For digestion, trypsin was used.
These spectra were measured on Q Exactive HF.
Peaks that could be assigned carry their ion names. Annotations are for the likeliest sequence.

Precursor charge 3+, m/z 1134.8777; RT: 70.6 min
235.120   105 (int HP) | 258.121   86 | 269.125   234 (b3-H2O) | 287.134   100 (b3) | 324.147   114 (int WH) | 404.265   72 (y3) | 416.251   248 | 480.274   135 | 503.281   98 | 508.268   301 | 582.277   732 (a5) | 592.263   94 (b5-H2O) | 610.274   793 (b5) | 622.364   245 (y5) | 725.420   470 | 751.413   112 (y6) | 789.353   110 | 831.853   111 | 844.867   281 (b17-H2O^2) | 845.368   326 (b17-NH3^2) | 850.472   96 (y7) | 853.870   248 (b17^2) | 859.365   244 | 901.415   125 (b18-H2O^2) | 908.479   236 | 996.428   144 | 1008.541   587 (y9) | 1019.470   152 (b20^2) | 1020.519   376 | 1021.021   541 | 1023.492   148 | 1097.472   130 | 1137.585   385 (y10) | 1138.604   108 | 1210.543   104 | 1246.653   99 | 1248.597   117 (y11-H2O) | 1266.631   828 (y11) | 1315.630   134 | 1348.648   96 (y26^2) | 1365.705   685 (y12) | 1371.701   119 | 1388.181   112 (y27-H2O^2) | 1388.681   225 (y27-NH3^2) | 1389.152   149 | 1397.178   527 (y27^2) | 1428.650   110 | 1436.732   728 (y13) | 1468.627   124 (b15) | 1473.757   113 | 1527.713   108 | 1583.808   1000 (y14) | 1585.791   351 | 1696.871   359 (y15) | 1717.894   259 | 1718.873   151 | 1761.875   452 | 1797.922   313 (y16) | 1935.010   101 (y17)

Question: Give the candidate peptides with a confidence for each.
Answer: GTQWHPGAGVGM[+15.9949]GTDHTIFAVEEGTVEFATKR (98%)

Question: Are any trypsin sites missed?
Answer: Total missed: 1 (after K31).

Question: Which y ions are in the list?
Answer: y3, y5, y6, y7, y9, y10, y11, y12, y13, y14, y15, y16, y17, y26 and y27.